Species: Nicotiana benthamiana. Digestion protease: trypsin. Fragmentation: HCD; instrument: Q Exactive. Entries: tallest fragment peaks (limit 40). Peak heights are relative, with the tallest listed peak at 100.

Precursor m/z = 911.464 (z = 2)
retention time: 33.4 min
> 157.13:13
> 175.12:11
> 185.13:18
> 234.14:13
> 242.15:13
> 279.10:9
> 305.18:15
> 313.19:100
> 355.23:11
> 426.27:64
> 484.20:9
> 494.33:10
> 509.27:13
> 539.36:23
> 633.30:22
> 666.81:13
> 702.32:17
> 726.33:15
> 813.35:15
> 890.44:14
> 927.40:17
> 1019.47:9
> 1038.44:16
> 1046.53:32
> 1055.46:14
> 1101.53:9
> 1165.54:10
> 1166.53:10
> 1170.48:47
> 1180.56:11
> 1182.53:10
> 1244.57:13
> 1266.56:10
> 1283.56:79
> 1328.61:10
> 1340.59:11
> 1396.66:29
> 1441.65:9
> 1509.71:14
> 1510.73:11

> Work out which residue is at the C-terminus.
Lysine, symbol K.

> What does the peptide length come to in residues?
Its length is 17 residues.

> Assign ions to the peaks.
157.13 -> a2, 185.13 -> b2, 234.14 -> y2, 242.15 -> int IQ, 305.18 -> y3, 313.19 -> b3, 355.23 -> int IQL, 426.27 -> b4, 509.27 -> y5, 539.36 -> b5, 726.33 -> y7, 813.35 -> y8, 927.40 -> y9, 1038.44 -> y10-NH3, 1055.46 -> y10, 1170.48 -> y11, 1266.56 -> y12-NH3, 1283.56 -> y12, 1396.66 -> y13, 1509.71 -> y14

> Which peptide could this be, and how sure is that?
  AIQLILDQNSGC[+57.0215]GFASK, high

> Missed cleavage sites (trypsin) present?
Zero.